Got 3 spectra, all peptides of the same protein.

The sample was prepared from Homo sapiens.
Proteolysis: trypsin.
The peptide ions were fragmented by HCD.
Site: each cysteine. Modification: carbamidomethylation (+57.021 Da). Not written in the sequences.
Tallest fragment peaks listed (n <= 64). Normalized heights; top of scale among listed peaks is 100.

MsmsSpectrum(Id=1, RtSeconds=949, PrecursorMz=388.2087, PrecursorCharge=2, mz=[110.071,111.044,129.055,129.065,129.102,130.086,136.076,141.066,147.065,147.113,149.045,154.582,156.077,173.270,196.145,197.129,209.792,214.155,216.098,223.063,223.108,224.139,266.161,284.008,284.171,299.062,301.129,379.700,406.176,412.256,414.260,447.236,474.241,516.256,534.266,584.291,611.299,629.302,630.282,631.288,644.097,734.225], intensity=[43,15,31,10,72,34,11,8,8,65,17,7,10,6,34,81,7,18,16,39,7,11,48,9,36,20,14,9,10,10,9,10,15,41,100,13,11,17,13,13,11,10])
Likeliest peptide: QLSYHK [98%]
Marked peaks: 534.266 is y4; 129.102 is y1-H2O; 147.113 is y1; 266.161 is y2-H2O; 110.071 is imm. H; 516.256 is y4-H2O; 284.171 is y2; 130.086 is y1-NH3; 214.155 is a2; 629.302 is b5; 301.129 is internal YH; 224.139 is b2-H2O; 611.299 is b5-H2O; 136.076 is imm. Y; 447.236 is y3; 379.700 is precursor-NH3 2+

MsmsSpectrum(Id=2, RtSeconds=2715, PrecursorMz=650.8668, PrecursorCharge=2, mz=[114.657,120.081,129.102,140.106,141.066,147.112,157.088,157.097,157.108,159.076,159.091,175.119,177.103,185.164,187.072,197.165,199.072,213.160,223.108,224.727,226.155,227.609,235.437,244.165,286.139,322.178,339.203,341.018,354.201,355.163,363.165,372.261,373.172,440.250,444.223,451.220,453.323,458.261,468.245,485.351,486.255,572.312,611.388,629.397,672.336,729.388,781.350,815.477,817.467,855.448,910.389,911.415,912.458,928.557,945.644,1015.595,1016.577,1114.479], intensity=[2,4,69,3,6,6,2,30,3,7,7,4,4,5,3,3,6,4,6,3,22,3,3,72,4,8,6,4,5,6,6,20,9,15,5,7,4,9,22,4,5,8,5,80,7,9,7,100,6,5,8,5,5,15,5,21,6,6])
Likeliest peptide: GVQ(deam)SLWGSLKPK [99%]
Marked peaks: 815.477 is y7; 629.397 is y6; 244.165 is y2; 129.102 is a2; 157.097 is b2; 468.245 is b5-H2O; 226.155 is y2-H2O; 1015.595 is y9; 372.261 is y3; 928.557 is y8; 458.261 is a5; 373.172 is b4; 672.336 is b6; 159.091 is imm. W; 355.163 is b4-H2O; 147.112 is y1; 611.388 is y6-H2O; 444.223 is internal SLWG; 486.255 is b5; 286.139 is b3; 485.351 is y4

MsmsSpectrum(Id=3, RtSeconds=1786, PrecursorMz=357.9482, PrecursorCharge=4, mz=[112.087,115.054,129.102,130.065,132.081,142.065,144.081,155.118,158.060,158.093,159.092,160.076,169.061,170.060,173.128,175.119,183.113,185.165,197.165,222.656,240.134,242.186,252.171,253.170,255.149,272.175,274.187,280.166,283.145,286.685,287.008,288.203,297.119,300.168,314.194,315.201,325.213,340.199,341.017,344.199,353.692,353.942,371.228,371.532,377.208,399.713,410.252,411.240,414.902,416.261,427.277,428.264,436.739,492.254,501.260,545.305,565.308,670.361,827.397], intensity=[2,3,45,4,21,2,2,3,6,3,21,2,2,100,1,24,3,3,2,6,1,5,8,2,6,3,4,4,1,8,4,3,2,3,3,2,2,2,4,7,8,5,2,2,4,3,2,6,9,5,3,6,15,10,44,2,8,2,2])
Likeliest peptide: WLKEGQN(deam)QLRR [85%]; or WLKEGQNQ(deam)LRR [10%]
Same sequence; the site is what is uncertain.
Marked peaks under the best match: 501.260 is y8 2+; 175.119 is y1; 159.092 is imm. W; 436.739 is y7 2+; 492.254 is y8-H2O 2+; 414.902 is y10 3+; 565.308 is y9 2+; 286.685 is y4 2+; 353.692 is precursor-NH3 4+; 344.199 is y5 2+; 428.264 is b3; 222.656 is y3 2+; 411.240 is b3-NH3; 242.186 is internal LK; 353.942 is precursor-NH3 4+ isotope; 377.208 is y9 3+; 272.175 is a2; 300.168 is b2; 314.194 is y2-NH3; 158.093 is y1-NH3; 427.277 is y3-NH3; 399.713 is y6-NH3 2+; 670.361 is y5-NH3; 371.228 is internal LKE; 112.087 is imm. R-NH3; 410.252 is b3-H2O

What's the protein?
Amyloid beta precursor protein binding family B member 1 (APBB1, O00213).

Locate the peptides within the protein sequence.
WLKEGQNQLRR (69-79), QLSYHK (400-405), GVQSLWGSLKPK (692-703).

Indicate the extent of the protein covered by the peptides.
Sequence coverage: 29/710 residues, 4%.